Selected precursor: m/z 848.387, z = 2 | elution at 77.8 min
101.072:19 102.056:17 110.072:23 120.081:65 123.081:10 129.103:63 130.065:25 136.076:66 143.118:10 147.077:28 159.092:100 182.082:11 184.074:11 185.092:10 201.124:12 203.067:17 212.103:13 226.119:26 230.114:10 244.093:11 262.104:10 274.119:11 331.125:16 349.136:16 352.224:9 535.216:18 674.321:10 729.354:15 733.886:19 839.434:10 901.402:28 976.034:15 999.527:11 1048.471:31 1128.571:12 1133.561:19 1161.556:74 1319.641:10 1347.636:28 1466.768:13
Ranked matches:
* NDRTIEGDFLWSDGA 0.99
Elemental formula: C73H106N20O27
Intensity explained: 57%
Bond coverage: 7 of 14
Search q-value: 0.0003
Explained peaks: y2+ = 147.077 | y3+ = 262.104 | y4+ = 349.136 | y5+ = 535.216 | b6+ = 729.354 | b8+ = 901.402 | b9+ = 1048.471 | b10+ = 1161.556 | b11+ = 1347.636 | b11++ = 674.321 | y3-H2O+ = 244.093 | y4-H2O+ = 331.125 | a10+ = 1133.561 | a11+ = 1319.641 | int SD = 203.067 | int WS = 274.119 | imm(E) = 102.056 | imm(F) = 120.081 | imm(W) = 159.092

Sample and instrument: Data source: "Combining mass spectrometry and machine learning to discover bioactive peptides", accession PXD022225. The sample was obtained from Mus musculus. Experimental condition: material: brain; strain: C57BL/KS; genotype: Lepr db/+; health: lean control; time: age 15 weeks. Protease treatment was omitted before the peptides were measured. The peptide ions were fragmented by HCD.